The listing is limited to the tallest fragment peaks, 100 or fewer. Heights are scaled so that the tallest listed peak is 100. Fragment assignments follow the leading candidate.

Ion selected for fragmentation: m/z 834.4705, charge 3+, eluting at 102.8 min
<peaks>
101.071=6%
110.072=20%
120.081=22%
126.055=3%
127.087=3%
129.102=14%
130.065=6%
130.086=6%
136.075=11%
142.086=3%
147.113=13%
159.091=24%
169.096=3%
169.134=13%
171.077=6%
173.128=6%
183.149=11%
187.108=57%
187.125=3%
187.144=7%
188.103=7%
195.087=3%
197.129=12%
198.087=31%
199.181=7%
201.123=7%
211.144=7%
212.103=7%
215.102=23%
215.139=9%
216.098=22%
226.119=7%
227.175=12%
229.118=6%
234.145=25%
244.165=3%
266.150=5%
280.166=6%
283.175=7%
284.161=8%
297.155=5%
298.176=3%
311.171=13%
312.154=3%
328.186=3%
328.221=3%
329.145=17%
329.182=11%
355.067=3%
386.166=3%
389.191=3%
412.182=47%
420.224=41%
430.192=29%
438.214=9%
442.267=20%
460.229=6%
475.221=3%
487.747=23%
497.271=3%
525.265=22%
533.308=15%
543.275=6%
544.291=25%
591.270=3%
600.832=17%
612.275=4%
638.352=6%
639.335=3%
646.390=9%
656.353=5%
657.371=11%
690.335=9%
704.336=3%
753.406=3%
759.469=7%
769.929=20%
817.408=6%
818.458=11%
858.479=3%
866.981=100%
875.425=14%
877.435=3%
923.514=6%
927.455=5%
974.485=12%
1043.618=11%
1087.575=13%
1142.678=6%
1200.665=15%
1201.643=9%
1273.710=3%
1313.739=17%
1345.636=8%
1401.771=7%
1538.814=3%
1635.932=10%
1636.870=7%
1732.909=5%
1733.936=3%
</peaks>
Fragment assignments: 147.11 = y1; 234.15 = y2; 420.22 = y3; 533.31 = y4; 646.39 = y5; 759.47 = y6; 1043.62 = y9; 1142.68 = y10; 1401.77 = y13; 769.93 = y14++; 818.46 = y15++; 866.98 = y16++; 923.51 = y17++; 215.10 = b2; 329.15 = b3; 430.19 = b4; 543.28 = b5; 656.35 = b6; 129.10 = y1-H2O; 130.09 = y1-NH3; 858.48 = y16-NH3++; 412.18 = b4-H2O; 525.27 = b5-H2O; 638.35 = b6-H2O; 639.34 = b6-NH3; 187.11 = a2; 183.15 = int LP-CO; 187.14 = int TI-CO; 188.10 = int NT-CO; 195.09 = int HG; 197.13 = int TI-H2O; 198.09 = int NT-H2O; 199.18 = int IL-CO; 211.14 = int LP; 215.14 = int TI; 216.10 = int NT; 227.18 = int IL; 311.17 = int NTI-H2O; 328.22 = int TIL; 329.18 = int NTI; 389.19 = int PPHG; 442.27 = int NTIL; 460.23 = int PPHGA; 591.27 = int PPHGAM; 101.07 = immonium Q; 110.07 = immonium H; 159.09 = immonium W
Matches: {"DVNTILLPPHGAMVGQVLLLWSK": "firm, 99%"}
Mods: none | Formula: C116H189N29O30S | Calculated monoisotopic mass: 2500.3876 Da | Precursor error: +0.8 ppm | Backbone bonds with an ion: 17 of 22 | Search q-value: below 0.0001 | Precursor neutral mass: 2500.390 Da | Residues the ladder does not order: D1-V2, G11-M13, G15-V17

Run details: The sample is from Drosophila melanogaster. Proteolysis: trypsin. Spectra from Q Exactive, fragmentation method HCD.